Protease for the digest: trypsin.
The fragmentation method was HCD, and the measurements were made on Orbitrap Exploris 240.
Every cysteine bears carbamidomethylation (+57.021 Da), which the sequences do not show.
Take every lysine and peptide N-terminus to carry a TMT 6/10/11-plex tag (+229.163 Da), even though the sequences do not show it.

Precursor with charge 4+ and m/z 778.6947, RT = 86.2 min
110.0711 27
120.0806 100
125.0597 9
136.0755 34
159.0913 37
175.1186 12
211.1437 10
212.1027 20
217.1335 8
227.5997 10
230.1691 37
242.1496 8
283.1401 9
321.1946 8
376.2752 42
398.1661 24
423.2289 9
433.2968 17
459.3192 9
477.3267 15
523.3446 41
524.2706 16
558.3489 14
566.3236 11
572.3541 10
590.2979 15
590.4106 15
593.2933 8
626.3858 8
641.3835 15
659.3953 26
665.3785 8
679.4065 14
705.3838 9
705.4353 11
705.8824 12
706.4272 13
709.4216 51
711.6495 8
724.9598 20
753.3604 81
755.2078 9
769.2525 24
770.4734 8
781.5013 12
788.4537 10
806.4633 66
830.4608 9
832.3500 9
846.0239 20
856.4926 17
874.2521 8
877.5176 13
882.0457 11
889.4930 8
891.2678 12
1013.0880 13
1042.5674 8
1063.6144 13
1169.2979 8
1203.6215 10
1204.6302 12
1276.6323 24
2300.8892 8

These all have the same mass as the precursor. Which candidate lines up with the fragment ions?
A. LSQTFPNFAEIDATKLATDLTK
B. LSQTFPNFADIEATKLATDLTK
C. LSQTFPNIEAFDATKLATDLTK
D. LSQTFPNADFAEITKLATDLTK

D
Matched b and y ions per candidate: 9 for A, 9 for B, 9 for C and 12 for D.

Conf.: near certain, 99%
Identified fragments:
imm. F: 120.0806
whole tag: 230.1691
internal PNA: 283.1401
y1: 376.2752
internal PNAD: 398.1661
y2-H2O: 459.3192
y2: 477.3267
b3: 558.3489
y3: 590.4106
b4-H2O: 641.3835
b4: 659.3953
y4: 705.4353
y9^2: 724.9598
y10^2: 781.5013
b5-H2O: 788.4537
b5: 806.4633
y11^2: 846.0239
y6: 877.5176
b9: 1203.6215
b9 iso1: 1204.6302